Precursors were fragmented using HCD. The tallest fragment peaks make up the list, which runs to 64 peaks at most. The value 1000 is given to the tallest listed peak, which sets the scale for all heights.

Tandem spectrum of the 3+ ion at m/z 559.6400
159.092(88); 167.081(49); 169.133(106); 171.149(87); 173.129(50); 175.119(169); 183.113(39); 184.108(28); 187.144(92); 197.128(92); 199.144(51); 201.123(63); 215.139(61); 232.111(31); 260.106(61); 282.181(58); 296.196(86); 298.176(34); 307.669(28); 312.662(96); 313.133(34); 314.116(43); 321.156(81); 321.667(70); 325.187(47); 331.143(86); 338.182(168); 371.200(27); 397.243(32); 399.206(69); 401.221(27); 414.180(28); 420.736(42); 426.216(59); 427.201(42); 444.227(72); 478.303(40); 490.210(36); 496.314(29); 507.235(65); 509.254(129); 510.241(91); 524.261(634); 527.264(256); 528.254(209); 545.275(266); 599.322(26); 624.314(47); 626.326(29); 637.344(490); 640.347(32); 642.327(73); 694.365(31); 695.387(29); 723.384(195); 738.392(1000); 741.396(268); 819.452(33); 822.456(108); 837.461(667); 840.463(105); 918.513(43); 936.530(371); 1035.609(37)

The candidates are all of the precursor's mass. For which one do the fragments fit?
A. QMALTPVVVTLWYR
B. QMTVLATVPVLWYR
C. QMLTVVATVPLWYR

A, peptide QMALTPVVVTLWYR. Count the b and y ions that match: 14 for A, 5 for B and 5 for C.

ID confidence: fairly high, 90%
Peak assignments: 738.392 (y5); 837.461 (y6); 524.261 (y3); 637.344 (y4); 936.530 (y7); 741.396 (b7); 545.275 (b5); 527.264 (b5-H2O); 528.254 (b5-NH3); 723.384 (b7-H2O); 175.119 (y1); 338.182 (y2); 822.456 (b8-H2O); 169.133 (internal PV-CO); 840.463 (b8); 197.128 (internal PV); 187.144 (internal LT-CO); 159.092 (imm. W); 171.149 (internal VV-CO); 296.196 (internal PVV); 331.143 (b3); 321.156 (y2-NH3); 642.327 (b6); 444.227 (b4); 507.235 (y3-NH3); 201.123 (internal VT); 215.139 (internal LT); 260.106 (b2); 426.216 (b4-H2O); 199.144 (internal VV); 173.129 (internal VT-CO); 624.314 (b6-H2O); 918.513 (y7-H2O); 314.116 (b3-NH3); 427.201 (b4-NH3); 183.113 (internal VT-H2O); 313.133 (b3-H2O); 298.176 (internal TPV); 819.452 (y6-H2O); 397.243 (internal TPVV); 232.111 (a2); 496.314 (internal PVVVT); 401.221 (internal TLW)